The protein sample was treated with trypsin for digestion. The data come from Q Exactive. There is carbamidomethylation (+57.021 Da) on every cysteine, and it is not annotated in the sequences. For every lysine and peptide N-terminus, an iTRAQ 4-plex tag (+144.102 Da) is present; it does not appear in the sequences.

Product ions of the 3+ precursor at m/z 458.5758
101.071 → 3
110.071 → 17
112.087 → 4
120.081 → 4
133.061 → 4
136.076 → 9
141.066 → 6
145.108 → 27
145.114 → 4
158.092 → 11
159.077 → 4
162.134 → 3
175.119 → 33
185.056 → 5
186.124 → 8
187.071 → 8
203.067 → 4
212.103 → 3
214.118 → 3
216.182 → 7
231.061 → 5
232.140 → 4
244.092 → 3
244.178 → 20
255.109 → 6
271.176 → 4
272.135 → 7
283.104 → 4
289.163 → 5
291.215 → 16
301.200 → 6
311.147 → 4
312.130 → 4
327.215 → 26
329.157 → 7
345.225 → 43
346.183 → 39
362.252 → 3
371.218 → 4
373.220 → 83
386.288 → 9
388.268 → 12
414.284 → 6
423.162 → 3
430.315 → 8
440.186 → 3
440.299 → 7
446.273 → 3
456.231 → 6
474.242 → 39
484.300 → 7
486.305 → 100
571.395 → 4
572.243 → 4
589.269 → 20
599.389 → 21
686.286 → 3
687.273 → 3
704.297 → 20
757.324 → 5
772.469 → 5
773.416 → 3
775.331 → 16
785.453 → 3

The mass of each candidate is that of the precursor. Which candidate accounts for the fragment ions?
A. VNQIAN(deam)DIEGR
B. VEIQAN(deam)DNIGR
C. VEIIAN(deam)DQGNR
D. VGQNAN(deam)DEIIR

C fits best.

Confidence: very high
Marked peaks: 486.31 (b3), 373.22 (b2), 345.23 (a2), 346.18 (y3), 474.24 (y4), 175.12 (y1), 145.11 (tag ion), 599.39 (b4), 704.30 (y6), 589.27 (y5), 244.18 (b1), 775.33 (y7), 158.09 (y1-NH3), 187.07 (AN(deam) internal), 329.16 (y3-NH3), 216.18 (a1), 272.14 (y2-NH3), 456.23 (y4-H2O), 757.32 (y7-H2O), 231.06 (N(deam)D internal), 289.16 (y2), 112.09 (immonium R-NH3), 572.24 (y5-NH3), 159.08 (AN(deam)-CO internal), 203.07 (N(deam)D-CO internal), 571.40 (a4), 244.09 (DQ internal), 785.45 (b6), 687.27 (y6-NH3), 101.07 (immonium Q), 686.29 (y6-H2O)